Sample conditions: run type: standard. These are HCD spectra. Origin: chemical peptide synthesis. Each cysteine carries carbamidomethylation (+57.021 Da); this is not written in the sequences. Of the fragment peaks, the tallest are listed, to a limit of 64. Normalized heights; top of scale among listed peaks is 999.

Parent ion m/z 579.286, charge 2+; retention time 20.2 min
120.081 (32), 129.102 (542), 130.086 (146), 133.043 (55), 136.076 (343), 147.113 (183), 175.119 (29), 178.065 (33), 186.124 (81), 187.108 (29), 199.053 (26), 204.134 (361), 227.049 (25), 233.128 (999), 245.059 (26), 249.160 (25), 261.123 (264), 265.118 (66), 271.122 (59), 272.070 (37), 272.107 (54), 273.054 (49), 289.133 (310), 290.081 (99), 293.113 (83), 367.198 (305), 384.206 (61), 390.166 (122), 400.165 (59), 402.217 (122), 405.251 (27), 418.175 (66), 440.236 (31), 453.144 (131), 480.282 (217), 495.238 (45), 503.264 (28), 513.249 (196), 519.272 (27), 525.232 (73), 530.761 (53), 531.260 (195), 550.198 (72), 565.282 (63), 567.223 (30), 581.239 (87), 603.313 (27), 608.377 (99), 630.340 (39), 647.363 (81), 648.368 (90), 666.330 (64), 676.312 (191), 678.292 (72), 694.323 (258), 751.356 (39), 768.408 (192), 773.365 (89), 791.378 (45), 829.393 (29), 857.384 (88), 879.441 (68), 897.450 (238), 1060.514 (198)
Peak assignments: y1 +K = 147.113, y2 +G = 204.134, y3 +Y = 367.198, y4 +L = 480.282, y5 +K = 608.377, y6 +C = 768.408, y7 +E = 897.450, y8 +Y = 1060.514, y8^2+ = 530.761, b2 +PY = 261.123, b3 +E = 390.166, b4 +C = 550.198, b5 +K = 678.292, b6 +L = 791.378, y1-H2O = 129.102, y1-NH3 = 130.086, y2-H2O = 186.124, y2-NH3 = 187.108, y7-H2O = 879.441, b6-H2O = 773.365, a2 = 233.128, internal YE-CO = 265.118, internal EC-H2O = 272.070, internal CK = 289.133, internal EC = 290.081, internal YE = 293.113, internal ECK-H2O = 400.165, internal CKL = 402.217, internal KLY = 405.251, internal ECK = 418.175, internal YEC = 453.144, internal ECKL = 531.260, internal CKLY = 565.282, internal YECK = 581.239, immonium C(cam) = 133.043, immonium Y = 136.076
Potential peptides:
* PYECKLYGK, very strong, 99%
Modifications: only the fixed ones
Chemical formula: C53H80N12O15S
Bonds covered: 8 of 8
Observed mass: 1156.557 Da